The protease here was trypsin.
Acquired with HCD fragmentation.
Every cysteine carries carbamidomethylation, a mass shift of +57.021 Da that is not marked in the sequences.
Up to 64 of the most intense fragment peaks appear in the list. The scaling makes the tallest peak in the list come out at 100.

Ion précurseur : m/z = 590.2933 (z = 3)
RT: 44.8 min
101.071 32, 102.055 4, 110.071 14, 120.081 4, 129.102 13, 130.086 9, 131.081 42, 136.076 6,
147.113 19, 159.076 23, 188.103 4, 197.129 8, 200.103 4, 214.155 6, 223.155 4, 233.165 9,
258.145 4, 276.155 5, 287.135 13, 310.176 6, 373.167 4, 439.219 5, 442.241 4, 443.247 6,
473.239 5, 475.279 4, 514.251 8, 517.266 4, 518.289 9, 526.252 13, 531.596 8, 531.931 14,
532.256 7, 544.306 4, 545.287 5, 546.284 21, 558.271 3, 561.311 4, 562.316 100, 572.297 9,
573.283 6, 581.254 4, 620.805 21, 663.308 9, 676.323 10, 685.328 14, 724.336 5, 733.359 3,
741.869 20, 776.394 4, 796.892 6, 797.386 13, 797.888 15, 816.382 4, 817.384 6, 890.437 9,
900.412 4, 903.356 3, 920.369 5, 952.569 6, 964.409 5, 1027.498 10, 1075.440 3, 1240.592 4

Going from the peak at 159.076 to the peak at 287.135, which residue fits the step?
Gap of 128.059 observed, consistent with residue mass 128.059 for glutamine (Q).

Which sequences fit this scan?
SAQLEGGVHNLHSYEK, probability 99%

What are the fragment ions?
imm(Q)	101.071
imm(E)	102.055
imm(H)	110.071
y(1)-H2O	129.102
y(1)-NH3	130.086
a(2)	131.081
imm(Y)	136.076
y(1)	147.113
b(2)	159.076
internal AQ	200.103
y(2)-H2O	258.145
y(2)	276.155
b(3)	287.135
y(3)	439.219
y(8)++	514.251
y(4)	526.252
y(11)++	620.805
y(5)	663.308
y(12)-H2O++	676.323
y(12)++	685.328
y(13)-NH3++	733.359
y(13)++	741.869
y(6)	776.394
y(14)-H2O++	796.892
y(14)-NH3++	797.386
y(14)-NH3++ 13C	797.888
y(7)	890.437
y(8)	1027.498

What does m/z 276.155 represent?
At m/z 276.155 the ion is y(2), which denotes the last 2 residues (EK), charge 1+.

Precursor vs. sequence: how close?
The calculated m/z comes out at 590.2919, for an error of +2.3 ppm.

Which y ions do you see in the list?
y1, y2, y3, y4, y5, y6, y7, y8, y11, y12 and y13.

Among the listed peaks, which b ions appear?
b2 and b3.